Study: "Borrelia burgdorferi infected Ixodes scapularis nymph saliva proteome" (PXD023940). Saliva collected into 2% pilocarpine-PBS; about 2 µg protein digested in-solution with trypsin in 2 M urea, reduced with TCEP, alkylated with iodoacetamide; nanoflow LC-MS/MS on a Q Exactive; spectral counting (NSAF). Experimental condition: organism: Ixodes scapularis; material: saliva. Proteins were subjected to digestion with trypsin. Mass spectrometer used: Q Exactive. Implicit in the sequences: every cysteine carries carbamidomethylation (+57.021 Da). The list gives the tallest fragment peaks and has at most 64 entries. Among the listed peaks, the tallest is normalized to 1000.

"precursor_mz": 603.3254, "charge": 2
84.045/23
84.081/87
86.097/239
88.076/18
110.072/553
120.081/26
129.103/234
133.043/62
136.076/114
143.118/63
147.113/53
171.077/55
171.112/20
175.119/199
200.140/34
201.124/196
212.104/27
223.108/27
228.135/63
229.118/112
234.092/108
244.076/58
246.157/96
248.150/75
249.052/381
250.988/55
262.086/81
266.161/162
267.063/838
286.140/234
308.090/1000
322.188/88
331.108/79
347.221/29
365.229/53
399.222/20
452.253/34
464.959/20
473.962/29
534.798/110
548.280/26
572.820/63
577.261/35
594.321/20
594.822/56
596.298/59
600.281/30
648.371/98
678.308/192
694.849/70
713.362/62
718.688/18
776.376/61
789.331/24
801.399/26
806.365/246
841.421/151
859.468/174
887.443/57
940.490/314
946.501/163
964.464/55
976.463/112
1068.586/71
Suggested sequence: HKVQLFYDR (confident)
Molecular formula: C56H84N16O14
Matched intensity: 29%
Bond coverage: 6 of 8
Order not fixed by the main ion series: F6-D8
Peak annotations: imm. H at 110.072; y_7 at 940.490; imm. L/I at 86.097; y_1 at 175.119; b_2 at 266.161; y_6 at 841.421; imm. Y at 136.076; y_8^2+ at 534.798; imm. K-17 at 84.081; b_2-18 at 248.150; y_8 at 1068.586; y_5 at 713.362; b_3 at 365.229; y_4 at 600.281; b_3-18 at 347.221; imm. F at 120.081; imm. Q-17 at 84.045; precursor-18^2+ at 594.321
Probably co-isolated: DLGIQTSEDAR [z=2] - b_2 at 229.118; y_2 at 246.157; b_3 at 286.140; b_4 at 399.222; y_5 at 577.261; y_6 at 678.308; y_7 at 806.365